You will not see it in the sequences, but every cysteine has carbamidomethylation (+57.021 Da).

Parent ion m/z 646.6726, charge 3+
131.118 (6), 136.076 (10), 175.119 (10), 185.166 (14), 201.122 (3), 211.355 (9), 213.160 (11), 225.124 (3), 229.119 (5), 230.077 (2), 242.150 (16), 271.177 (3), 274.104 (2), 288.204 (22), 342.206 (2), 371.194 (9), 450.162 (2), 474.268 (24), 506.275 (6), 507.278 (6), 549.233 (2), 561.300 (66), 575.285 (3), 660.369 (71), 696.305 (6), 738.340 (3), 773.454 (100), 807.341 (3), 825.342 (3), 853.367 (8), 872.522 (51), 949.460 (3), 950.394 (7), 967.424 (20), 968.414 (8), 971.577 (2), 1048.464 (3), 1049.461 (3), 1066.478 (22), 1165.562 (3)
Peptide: LQEFGYDNVVIVSGELR
Reliability: 0.99
PTMs: none | Chemical formula: C87H136N22O28 | Theoretical neutral mass: 1936.9894 Da | Precursor mass error: +3.4 ppm | Intensity explained: 88% | Bond coverage: 12 of 16 | Protein's organism: Brucella abortus | Measured neutral mass: 1936.996 Da | Residues the ladder does not order: L1-Q2, F4-G5, Y6-D7, G14-E15
Ions assigned: 175.119 = y1+ +R, 288.204 = y2+ +L, 474.268 = y4+ +GE, 561.300 = y5+ +S, 660.369 = y6+ +V, 773.454 = y7+ +I, 872.522 = y8+ +V, 242.150 = b2+ +LQ, 371.194 = b3+ +E, 575.285 = b5+ +FG, 853.367 = b7+ +YD, 967.424 = b8+ +N, 1066.478 = b9+ +V, 1165.562 = b10+ +V, 271.177 = y2-NH3+, 225.124 = b2-NH3+, 950.394 = b8-NH3+, 1049.461 = b9-NH3+, 185.166 = internal-VI-CO, 213.160 = internal-VI, 230.077 = internal-DN, 274.104 = internal-SGE, 450.162 = internal-GYDN, 136.076 = imm(Y)

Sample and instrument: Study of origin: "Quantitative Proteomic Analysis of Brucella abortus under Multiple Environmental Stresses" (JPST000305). The analysed material came from Brucella abortus. Sample details: strain: 104-M; material: cells. The enzyme used for digestion was trypsin. The mass spectrometer used for acquisition was Q Exactive.